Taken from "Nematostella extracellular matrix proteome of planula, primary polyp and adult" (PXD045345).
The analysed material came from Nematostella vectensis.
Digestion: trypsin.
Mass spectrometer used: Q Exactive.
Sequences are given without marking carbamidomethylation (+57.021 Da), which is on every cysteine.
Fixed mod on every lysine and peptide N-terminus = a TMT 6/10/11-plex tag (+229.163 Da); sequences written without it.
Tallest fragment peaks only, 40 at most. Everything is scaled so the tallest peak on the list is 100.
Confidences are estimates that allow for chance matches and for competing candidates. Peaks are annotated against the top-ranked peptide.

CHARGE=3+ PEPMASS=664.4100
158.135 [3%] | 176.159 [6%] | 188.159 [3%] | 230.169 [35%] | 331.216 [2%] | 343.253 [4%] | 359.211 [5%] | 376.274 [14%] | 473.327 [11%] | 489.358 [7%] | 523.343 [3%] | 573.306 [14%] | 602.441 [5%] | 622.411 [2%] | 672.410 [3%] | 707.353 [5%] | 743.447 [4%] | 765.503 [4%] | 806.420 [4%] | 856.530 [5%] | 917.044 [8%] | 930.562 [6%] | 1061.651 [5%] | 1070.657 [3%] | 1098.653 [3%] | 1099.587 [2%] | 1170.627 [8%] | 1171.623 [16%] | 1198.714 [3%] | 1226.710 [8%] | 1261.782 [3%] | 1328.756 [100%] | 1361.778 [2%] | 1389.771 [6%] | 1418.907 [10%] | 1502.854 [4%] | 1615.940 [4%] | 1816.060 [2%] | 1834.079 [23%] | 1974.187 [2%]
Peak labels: 230.169 whole tag, 573.306 b3, 376.274 y1, 1418.907 y8, 1226.710 b7, 489.358 y2, 1389.771 b8, 930.562 b4, 359.211 b1, 1061.651 y7, 602.441 y3, 765.503 y4, 1615.940 b10, 1502.854 b9, 1098.653 b6, 1198.714 a7, 1070.657 a6, 1361.778 a8, 331.216 a1
Rank 1: EVDKPAQYLLK, 0.99
Cleavages seen: 8 of 10; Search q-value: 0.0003; Protein match: Uncharacterized protein (NEMVEDRAFT_v1g106828, A7S6Z9); Organism: Nematostella vectensis; Observed mass: 1990.208 Da; Order not shown by the fragments: V2-D3, P5-A6